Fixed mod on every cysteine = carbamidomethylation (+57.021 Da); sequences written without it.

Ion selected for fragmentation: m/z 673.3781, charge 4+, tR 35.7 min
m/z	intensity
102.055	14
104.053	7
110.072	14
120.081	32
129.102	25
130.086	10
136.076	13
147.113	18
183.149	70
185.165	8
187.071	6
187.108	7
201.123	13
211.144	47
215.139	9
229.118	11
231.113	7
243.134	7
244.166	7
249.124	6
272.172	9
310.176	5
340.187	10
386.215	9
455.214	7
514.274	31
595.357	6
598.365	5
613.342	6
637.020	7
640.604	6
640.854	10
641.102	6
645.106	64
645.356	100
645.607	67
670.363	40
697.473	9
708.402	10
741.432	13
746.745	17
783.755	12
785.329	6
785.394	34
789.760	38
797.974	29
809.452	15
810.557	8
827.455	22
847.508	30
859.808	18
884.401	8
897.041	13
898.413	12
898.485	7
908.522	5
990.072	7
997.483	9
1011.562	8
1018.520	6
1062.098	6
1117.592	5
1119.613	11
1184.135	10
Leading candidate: IPIEDGSGEVVLSRKVLLDGVQNPR
P(correct): 99%
Mods: none
Theoretical neutral mass: 2689.4763 Da
Measured neutral mass: 2689.483 Da
Matched peaks: y(2) at 272.17, y(3) at 386.22, y(4) at 514.27, y(5) at 613.34, y(6) at 670.36, y(7) at 785.39, y(9) at 1011.56, y(13)(2+) at 741.43, y(14)(2+) at 797.97, y(15)(2+) at 847.51, y(16)(2+) at 897.04, y(16)(3+) at 598.37, y(18)(2+) at 990.07, y(20)(2+) at 1062.10, y(20)(3+) at 708.40, y(21)(2+) at 1119.61, y(21)(3+) at 746.75, y(22)(2+) at 1184.14, y(22)(3+) at 789.76, y(23)(3+) at 827.46, y(24)(3+) at 859.81, y(24)(4+) at 645.11, b(2) at 211.14, b(9) at 898.41, b(10) at 997.48, y(4)-17(2+) at 249.12, a(2) at 183.15, int(GE) at 187.07, int(LS) at 201.12, int(IE-28) at 215.14, int(EV) at 229.12, int(IE) at 243.13, int(PIE) at 340.19, int(PIED) at 455.21, immonium E at 102.06, y(24)(4+) M+1 at 645.36, y(24)(4+) M+2 at 645.61

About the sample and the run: organism=Homo sapiens. The sample: material: blood plasma; clinical group: obesity; extract: undepleted plasma digest. The proteins had been digested by trypsin. The technique used to fragment the peptides was HCD.